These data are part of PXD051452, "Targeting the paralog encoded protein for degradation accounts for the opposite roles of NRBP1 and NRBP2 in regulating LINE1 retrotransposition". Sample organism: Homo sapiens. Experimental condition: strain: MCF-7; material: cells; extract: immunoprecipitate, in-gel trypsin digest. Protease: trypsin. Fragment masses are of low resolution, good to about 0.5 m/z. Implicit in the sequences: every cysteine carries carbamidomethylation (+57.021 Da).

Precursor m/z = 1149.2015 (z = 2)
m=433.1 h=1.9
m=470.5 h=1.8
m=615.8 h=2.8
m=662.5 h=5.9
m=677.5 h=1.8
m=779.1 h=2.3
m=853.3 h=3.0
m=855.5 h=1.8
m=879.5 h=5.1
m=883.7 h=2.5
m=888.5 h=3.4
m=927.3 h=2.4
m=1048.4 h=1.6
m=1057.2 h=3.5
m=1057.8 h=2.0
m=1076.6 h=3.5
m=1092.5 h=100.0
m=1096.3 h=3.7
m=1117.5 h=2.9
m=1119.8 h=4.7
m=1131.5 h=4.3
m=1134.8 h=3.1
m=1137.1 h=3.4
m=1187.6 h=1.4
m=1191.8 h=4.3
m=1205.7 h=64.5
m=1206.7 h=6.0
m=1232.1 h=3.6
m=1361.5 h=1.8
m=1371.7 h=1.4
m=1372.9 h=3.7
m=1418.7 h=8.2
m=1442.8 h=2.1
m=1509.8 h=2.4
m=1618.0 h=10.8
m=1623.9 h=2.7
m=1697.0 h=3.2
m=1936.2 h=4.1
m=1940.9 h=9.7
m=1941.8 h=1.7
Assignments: 1205.7: y_11; 1418.7: y_14; 1618.0: y_16; 879.5: b_9; 662.5: b_7-18; 1092.5: b_12 or y_10; 1206.7: y_11 isotope
Candidate peptides:
- [Delta:H(2)C(2)]-LLGGVTIAQGGVLPNIQAVLLPK: 35%
Observed mass: 2296.388 Da